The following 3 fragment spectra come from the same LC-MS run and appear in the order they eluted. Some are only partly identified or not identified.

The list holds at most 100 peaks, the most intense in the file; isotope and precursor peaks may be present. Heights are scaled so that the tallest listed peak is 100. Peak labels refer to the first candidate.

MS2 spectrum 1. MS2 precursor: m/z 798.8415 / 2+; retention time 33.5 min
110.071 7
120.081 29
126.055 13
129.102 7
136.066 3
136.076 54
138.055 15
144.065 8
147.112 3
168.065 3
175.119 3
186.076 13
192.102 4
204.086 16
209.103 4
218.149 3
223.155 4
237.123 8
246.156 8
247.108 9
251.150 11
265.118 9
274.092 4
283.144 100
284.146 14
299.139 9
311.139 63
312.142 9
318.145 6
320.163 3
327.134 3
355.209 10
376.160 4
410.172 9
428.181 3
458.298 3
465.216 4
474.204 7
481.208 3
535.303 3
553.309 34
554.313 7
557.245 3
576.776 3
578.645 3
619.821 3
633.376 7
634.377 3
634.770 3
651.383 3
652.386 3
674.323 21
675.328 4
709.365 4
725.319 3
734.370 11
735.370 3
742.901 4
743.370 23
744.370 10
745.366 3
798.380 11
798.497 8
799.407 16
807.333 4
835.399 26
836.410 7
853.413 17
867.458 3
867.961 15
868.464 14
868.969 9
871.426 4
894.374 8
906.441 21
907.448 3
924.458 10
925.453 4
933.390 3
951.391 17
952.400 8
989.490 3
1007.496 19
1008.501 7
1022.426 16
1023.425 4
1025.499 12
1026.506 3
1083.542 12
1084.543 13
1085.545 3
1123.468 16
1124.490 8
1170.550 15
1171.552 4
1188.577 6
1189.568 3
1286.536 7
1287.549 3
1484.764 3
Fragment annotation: {"147.11": "y1 +K", "218.15": "y2 +A", "355.21": "y3 +H", "553.31": "y5 +PT", "807.33": "y7 +SS(ph)", "894.37": "y8 +S", "951.39": "y9 +G", "1022.43": "y10 +A", "1123.47": "y11 +T", "1286.54": "y12 +Y", "311.14": "b2 +FY", "474.20": "b3 +Y", "129.10": "y1-H2O", "535.30": "y5-H2O", "709.37": "y7-H3PO4", "853.41": "y9-H3PO4", "933.39": "y9-H2O", "924.46": "y10-H3PO4", "1025.50": "y11-H3PO4", "1188.58": "y12-H3PO4", "634.77": "y12-H2O(2+)", "557.25": "b4-H2O", "283.14": "a2", "209.10": "int HA", "237.12": "int YT-CO", "247.11": "int YT-H2O", "265.12": "int YT", "299.14": "int YY-CO", "327.13": "int YY", "410.17": "int YYT-H2O", "428.18": "int YYT", "110.07": "imm. H", "120.08": "imm. F", "136.08": "imm. Y", "284.15": "a2 isotope", "312.14": "b2 isotope", "554.31": "y5 isotope", "925.45": "y10-H3PO4 isotope", "952.40": "y9 isotope", "1023.43": "y10 isotope", "1026.51": "y11-H3PO4 isotope", "1287.55": "y12 isotope"}
Candidates, best first: {"FYYTAGSSS(ph)PTHAK": 0.85, "FYYTAGSS(ph)SPTHAK": 0.15}
Molecular formula: C69H98N17O25P | Mass error: +1.7 ppm | Protein match: Claudin-11 (CLDN11, O75508) | Stretches of unproven order: F1-Y2, S8-S9, P10-T11

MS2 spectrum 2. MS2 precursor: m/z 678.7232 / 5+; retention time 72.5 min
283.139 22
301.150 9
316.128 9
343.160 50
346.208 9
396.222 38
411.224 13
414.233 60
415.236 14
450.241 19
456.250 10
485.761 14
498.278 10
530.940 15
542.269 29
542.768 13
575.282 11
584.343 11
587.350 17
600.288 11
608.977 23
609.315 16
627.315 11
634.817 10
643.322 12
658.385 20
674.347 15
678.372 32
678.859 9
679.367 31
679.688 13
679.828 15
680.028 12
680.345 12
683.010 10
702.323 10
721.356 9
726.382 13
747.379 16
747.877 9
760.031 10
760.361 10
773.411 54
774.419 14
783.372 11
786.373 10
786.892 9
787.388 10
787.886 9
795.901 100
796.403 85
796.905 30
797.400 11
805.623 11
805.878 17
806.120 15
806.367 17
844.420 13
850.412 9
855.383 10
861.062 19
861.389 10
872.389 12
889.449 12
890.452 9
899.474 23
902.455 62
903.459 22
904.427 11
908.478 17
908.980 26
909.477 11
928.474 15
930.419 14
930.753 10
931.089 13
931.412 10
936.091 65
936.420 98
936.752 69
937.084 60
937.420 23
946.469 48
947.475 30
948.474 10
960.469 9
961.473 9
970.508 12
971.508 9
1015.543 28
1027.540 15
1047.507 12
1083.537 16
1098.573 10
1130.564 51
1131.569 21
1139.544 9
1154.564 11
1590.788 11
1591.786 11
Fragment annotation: {"498.28": "y4", "627.32": "y5 +E", "726.38": "y6 +V", "889.45": "y7 +Y", "946.47": "y8 +G", "1083.54": "y9 +H", "542.27": "y9(2+)", "1154.56": "y10 +A", "747.38": "y13(2+) +PEI", "1590.79": "y14 +P", "795.90": "y14(2+)", "530.94": "y14(3+)", "908.48": "y16(2+) +PK", "683.01": "y18(3+) +GC(pam)", "721.36": "y19(3+) +D", "783.37": "y21(3+) +AD", "936.09": "y25(3+)", "343.16": "b4", "584.34": "b6 +KL", "928.47": "y8-H2O", "786.89": "y14-H2O(2+)", "787.39": "y14-NH3(2+)", "899.47": "y16-H2O(2+)", "301.15": "int GDK", "411.22": "int PEIA", "414.23": "int GDKL", "415.24": "int GDKL isotope", "542.77": "y9(2+) isotope", "747.88": "y13(2+) isotope", "787.89": "y14-NH3(2+) isotope", "796.40": "y14(2+) isotope", "796.91": "y14(2+) 2nd isotope", "797.40": "y14(2+) 3rd isotope", "890.45": "y7 isotope", "908.98": "y16(2+) isotope", "909.48": "y16(2+) 2nd isotope", "936.42": "y25(3+) isotope", "936.75": "y25(3+) 2nd isotope", "937.08": "y25(3+) 3rd isotope", "947.48": "y8 isotope", "948.47": "y8 2nd isotope", "1591.79": "y14 isotope"}
Candidates, best first: {"AVGDKLPECEADDGC(pam)PKPPEIAHGYVEHSVR": 0.65}

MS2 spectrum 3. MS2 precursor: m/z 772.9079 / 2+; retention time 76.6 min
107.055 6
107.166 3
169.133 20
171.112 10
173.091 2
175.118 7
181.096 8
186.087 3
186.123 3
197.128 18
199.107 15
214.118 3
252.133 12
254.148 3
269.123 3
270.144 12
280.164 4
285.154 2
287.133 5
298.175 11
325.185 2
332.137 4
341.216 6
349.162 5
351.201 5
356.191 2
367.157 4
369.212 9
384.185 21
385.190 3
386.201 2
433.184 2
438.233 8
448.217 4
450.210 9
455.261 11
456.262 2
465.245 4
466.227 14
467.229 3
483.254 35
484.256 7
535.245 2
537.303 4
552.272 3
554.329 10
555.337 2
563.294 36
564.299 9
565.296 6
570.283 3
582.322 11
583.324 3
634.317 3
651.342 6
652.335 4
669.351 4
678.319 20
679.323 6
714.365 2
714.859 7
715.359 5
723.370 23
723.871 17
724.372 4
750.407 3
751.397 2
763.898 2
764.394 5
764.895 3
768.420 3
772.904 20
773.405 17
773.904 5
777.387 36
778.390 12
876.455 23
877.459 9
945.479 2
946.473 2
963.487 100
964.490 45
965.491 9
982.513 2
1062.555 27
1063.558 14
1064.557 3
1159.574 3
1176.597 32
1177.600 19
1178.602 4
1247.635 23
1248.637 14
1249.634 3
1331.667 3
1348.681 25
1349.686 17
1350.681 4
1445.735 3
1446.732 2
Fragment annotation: {"175.12": "y1 +R", "349.16": "y2 +C(pam)", "450.21": "y3 +T", "563.29": "y4 +L", "678.32": "y5 +D", "777.39": "y6 +V", "876.46": "y7 +V", "963.49": "y8 +S", "1062.56": "y9 +V", "1176.60": "y10 +N", "1247.64": "y11 +A", "1348.68": "y12 +T", "1445.74": "y13 +P", "723.37": "y13(2+)", "197.13": "b2 +VP", "298.18": "b3 +T", "369.21": "b4 +A", "483.25": "b5 +N", "582.32": "b6 +V", "669.35": "b7 +S", "768.42": "b8 +V", "982.51": "b10 +VD", "332.14": "y2-NH3", "433.18": "y3-NH3", "945.48": "y8-H2O", "1159.57": "y10-NH3", "1331.67": "y12-NH3", "714.37": "y13-H2O(2+)", "714.86": "y13-NH3(2+)", "280.16": "b3-H2O", "351.20": "b4-H2O", "465.25": "b5-H2O", "466.23": "b5-NH3", "651.34": "b7-H2O", "750.41": "b8-H2O", "751.40": "b8-NH3", "169.13": "a2", "341.22": "a4", "455.26": "a5", "554.33": "a6", "763.90": "prec-H2O(2+)", "764.39": "prec-NH3(2+)", "772.90": "prec(2+)", "171.11": "int PT-CO", "173.09": "int TA", "181.10": "int PT-H2O", "186.09": "int AN", "186.12": "int NV-CO", "199.11": "int PT", "214.12": "int NV", "252.13": "int PTA-H2O", "269.12": "int TAN-H2O", "270.14": "int PTA", "285.15": "int ANV", "287.13": "int TAN", "384.19": "int PTAN", "386.20": "int TANV", "570.28": "int PTANVS", "385.19": "int PTAN isotope", "456.26": "a5 isotope", "467.23": "b5-NH3 isotope", "484.26": "b5 isotope", "555.34": "a6 isotope", "564.30": "y4 isotope", "583.32": "b6 isotope", "679.32": "y5 isotope", "715.36": "y13-NH3(2+) isotope", "723.87": "y13(2+) isotope", "724.37": "y13(2+) 2nd isotope", "764.90": "prec-NH3(2+) isotope", "773.41": "prec(2+) isotope", "773.90": "prec(2+) 2nd isotope", "778.39": "y6 isotope", "877.46": "y7 isotope", "964.49": "y8 isotope", "965.49": "y8 2nd isotope", "1063.56": "y9 isotope", "1064.56": "y9 2nd isotope", "1177.60": "y10 isotope", "1178.60": "y10 2nd isotope", "1248.64": "y11 isotope", "1249.63": "y11 2nd isotope", "1349.69": "y12 isotope", "1350.68": "y12 2nd isotope", "1446.73": "y13 isotope"}
Candidates, best first: {"VPTANVSVVDLTC(pam)R": 0.90}
Molecular formula: C65H113N19O22S | Mass error: -1.0 ppm | Protein match: Glyceraldehyde-3-phosphate dehydrogenase (GAPDH, P04406) | Stretches of unproven order: none

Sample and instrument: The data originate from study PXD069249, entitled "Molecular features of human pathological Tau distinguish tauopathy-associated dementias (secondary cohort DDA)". Organism(s): Homo sapiens. Recorded for this sample: material: brain tissue, Brodmann area 39; extract: sarkosyl-insoluble fraction; clinical group: progressive supranuclear palsy. Digestion enzyme: trypsin. Instrument and fragmentation method: Q Exactive HF, HCD.